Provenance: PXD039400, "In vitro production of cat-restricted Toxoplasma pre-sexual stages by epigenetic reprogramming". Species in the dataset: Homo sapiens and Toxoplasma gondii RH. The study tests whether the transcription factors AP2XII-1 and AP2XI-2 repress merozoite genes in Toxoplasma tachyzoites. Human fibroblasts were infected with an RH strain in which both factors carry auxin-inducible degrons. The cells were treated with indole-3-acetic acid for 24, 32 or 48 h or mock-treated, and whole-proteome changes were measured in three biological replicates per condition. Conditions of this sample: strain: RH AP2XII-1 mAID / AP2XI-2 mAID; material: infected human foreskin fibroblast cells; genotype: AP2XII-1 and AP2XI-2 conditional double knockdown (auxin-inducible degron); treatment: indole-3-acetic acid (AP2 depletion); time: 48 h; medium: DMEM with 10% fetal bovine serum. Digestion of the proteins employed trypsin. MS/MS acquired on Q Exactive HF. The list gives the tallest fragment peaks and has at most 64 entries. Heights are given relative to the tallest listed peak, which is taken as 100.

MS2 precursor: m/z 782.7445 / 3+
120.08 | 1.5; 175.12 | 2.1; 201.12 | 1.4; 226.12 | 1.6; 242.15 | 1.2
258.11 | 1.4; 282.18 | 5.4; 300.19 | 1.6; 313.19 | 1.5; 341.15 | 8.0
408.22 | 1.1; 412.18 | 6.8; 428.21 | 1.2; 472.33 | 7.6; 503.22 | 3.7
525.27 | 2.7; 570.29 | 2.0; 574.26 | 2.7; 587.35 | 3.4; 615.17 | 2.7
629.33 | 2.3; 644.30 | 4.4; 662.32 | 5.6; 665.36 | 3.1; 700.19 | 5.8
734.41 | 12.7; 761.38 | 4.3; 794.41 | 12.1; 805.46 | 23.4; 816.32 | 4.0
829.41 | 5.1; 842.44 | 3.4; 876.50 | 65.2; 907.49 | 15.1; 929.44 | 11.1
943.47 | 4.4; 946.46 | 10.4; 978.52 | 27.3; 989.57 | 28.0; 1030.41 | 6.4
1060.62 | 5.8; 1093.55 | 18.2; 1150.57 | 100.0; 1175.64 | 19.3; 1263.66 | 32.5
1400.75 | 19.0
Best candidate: QLYDAAVNAPQDAIAAFDAILR (0.99)
PTMs: none | Elemental formula: C105H164N28O33 | Intensity explained: 50% | Cleavages seen: 13 of 21 | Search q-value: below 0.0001 | Organism: Toxoplasma gondii | Neutral mass: 2345.212 Da
Fragment matches:
120.08	immonium F
175.12	y1
226.12	PQ internal
242.15	b2
258.11	DAA internal
341.15	PQD internal
412.18	APQD internal
428.21	QDAI internal
472.33	y4
503.22	b4-NH3
525.27	PQDAI internal
574.26	b5-NH3
587.35	y5
644.30	b6-H2O
662.32	b6
734.41	y6
761.38	b7
805.46	y7
876.50	y8
929.44	b9-NH3
946.46	b9
989.57	y9
1060.62	y10
1175.64	y11
1400.75	y13
Another precursor seems to contribute: LSVIGDAIEEFLTR (2+), giving b2 201.12, b3 300.19, y5 665.36, y6 794.41, y7 907.49, y8 978.52, y9 1093.55, y10 1150.57, y11 1263.66